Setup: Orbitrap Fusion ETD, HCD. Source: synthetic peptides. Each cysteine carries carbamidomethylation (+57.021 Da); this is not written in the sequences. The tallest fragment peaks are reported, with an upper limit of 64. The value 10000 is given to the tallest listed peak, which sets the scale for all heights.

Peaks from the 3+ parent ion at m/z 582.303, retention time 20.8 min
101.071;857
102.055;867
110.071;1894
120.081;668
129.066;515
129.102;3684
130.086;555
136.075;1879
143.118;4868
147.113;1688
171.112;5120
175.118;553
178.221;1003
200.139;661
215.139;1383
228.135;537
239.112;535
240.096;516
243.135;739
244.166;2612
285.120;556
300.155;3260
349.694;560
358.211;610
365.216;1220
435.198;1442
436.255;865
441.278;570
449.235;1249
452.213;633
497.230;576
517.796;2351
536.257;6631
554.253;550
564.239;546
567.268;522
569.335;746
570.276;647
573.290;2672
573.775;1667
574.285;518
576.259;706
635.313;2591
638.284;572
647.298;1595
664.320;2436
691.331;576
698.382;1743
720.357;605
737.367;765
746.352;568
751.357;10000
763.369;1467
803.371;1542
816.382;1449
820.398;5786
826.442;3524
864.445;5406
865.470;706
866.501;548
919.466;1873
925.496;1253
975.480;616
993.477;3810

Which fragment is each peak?
536.257 -> y4; 820.398 -> y7; 129.102 -> y1-H2O; 826.442 -> b7; 635.313 -> y5; 919.466 -> y8; 698.382 -> b6; 147.113 -> y1; 803.371 -> y7-NH3; 763.369 -> y6; 435.198 -> y3; 925.496 -> b8; 102.055 -> Imm-E; 101.071 -> Imm-Q; 569.335 -> b5; 200.139 -> b2; 441.278 -> b4; 746.352 -> y6-NH3; 349.694 -> b6²⁺; 130.086 -> y1-NH3

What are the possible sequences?
  KAQLQEQVGQVTCQK - confident